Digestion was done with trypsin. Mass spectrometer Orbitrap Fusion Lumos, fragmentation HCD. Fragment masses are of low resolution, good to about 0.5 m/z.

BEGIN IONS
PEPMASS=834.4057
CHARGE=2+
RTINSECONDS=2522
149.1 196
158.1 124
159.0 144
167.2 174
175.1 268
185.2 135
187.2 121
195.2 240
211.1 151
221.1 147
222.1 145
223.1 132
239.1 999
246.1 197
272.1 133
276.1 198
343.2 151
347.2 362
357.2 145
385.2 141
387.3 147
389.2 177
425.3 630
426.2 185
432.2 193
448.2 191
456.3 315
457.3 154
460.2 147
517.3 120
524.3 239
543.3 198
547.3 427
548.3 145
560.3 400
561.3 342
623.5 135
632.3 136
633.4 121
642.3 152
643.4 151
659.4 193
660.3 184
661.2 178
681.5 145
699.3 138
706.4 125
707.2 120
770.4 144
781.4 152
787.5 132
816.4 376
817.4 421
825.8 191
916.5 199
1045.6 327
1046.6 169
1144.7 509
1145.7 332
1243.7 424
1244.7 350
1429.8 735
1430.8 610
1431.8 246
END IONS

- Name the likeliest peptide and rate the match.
  * THWVVEESEDIAPR, confident

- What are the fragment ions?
  239.1 → b2
1429.8 → y12
425.3 → b3
1430.8 → y12 13C
1144.7 → y10
1243.7 → y11
1244.7 → y11 13C
1145.7 → y10 13C
1045.6 → y9
456.3 → y4
175.1 → y1
524.3 → b4
916.5 → y8
825.8 → p-18(2+)
426.2 → b3 13C
1046.6 → y9 13C
211.1 → a2
343.2 → y3
221.1 → b2-18
159.0 → imm(W)
770.4 → y7-17
623.5 → b5
272.1 → y2
787.5 → y7
158.1 → y1-17